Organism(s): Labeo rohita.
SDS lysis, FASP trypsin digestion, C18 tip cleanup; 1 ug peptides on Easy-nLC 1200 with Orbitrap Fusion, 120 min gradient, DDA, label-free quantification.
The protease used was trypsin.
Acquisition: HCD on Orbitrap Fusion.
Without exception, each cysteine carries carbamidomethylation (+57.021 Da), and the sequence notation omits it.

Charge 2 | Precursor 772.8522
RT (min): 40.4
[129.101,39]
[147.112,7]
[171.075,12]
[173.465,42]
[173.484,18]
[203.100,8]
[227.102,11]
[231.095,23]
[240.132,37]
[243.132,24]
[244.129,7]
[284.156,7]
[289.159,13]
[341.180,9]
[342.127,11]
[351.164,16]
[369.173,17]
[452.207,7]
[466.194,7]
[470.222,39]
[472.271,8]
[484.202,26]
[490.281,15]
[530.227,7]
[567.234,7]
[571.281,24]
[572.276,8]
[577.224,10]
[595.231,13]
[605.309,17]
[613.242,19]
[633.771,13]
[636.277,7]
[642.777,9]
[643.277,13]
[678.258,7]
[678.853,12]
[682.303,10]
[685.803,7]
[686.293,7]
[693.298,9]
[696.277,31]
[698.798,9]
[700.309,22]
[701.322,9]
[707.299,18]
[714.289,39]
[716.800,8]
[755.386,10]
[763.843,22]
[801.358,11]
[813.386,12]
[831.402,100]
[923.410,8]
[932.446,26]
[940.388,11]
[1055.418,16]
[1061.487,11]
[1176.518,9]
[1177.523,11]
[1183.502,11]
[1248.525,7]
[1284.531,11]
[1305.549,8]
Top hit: [Gln->pyro-Glu]-QKEDETPEDKTEL
Confidence in the match: firm
Also possible: none
Mods: cyclisation to pyroglutamate on the N-terminus; Chemical formula: C64H101N15O29; Calculated monoisotopic mass: 1543.6890 Da; Mass error: +0.6 ppm; Intensity explained: 67%; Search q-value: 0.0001; Protein: Endoplasmic reticulum resident protein 27 (H4Q32_011624, A0ABQ8MJW8); Location: 461-473; Species: Labeo rohita; Residues whose order the peaks leave open: Q1-K2, P7-E8
Fragment ions: 203.100 (ET-CO internal) | 227.102 (PE internal) | 231.095 (ET internal) | 240.132 (b2) | 243.132 (y2-H2O) | 244.129 (DK internal) | 341.180 (a3) | 342.127 (PED internal) | 351.164 (b3-H2O) | 369.173 (b3) | 466.194 (b4-H2O) | 470.222 (PEDK internal) | 472.271 (y4-H2O) | 484.202 (b4) | 490.281 (y4) | 595.231 (b5-H2O) | 605.309 (y5) | 613.242 (b5) | 633.771 (b11-H2O++) | 642.777 (b11++) | 643.277 (b11++ isotope) | 686.293 (a6) | 696.277 (b6-H2O) | 700.309 (PEDKTE internal) | 707.299 (b12++) | 714.289 (b6) | 763.843 (parent-H2O++) | 813.386 (y7-H2O) | 831.402 (y7) | 932.446 (y8) | 940.388 (b8) | 1061.487 (y9) | 1176.518 (y10) | 1177.523 (y10 isotope) | 1183.502 (b10) | 1305.549 (y11)